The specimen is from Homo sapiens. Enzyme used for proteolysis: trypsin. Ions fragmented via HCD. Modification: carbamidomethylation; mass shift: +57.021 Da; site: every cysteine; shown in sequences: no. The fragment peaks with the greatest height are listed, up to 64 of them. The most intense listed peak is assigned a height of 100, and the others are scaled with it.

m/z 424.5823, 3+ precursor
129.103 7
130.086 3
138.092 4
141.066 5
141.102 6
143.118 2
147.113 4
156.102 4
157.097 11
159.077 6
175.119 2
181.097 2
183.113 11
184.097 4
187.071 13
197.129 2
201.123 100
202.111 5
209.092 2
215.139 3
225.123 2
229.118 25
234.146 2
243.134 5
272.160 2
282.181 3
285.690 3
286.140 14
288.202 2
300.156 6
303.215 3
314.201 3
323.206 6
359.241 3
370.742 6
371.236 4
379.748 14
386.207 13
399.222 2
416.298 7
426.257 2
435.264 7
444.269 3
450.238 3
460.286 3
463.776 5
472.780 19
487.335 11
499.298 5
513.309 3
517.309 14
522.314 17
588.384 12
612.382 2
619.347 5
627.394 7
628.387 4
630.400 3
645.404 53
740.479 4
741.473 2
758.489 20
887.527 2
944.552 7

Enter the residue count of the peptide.
12 amino acid residues.

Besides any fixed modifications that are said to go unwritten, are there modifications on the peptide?
No reportable modification.

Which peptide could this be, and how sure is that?
DLVGELGTALRK 0.99

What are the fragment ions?
y1-18 (129.103); y1-17 (130.086); int GT-18 (141.066); y1 (147.113); int VG (157.097); int GT (159.077); int GE (187.071); a2 (201.123); int EL-28 (215.139); int EL-18 (225.123); b2 (229.118); int EL (243.134); int LGT (272.160); y5-18^2+ (285.690); int VGE (286.140); int GEL (300.156); y2 (303.215); y6-18^2+ (314.201); y6^2+ (323.206); y7-18^2+ (370.742); y7-17^2+ (371.236); y7^2+ (379.748); int LVGE (399.222); y3 (416.298); y8-18^2+ (435.264); y8^2+ (444.269); y9-18^2+ (463.776); y9^2+ (472.780); y4 (487.335); y10-18^2+ (513.309); y10^2+ (522.314); y5 (588.384); y6-18 (627.394); y6 (645.404); y7-18 (740.479); y7 (758.489); y8 (887.527); y9 (944.552)

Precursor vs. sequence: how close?
That is an error of +0.4 ppm, since the calculated m/z is 424.5821.

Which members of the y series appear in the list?
y1, y2, y3, y4, y5, y6, y7, y8, y9 and y10.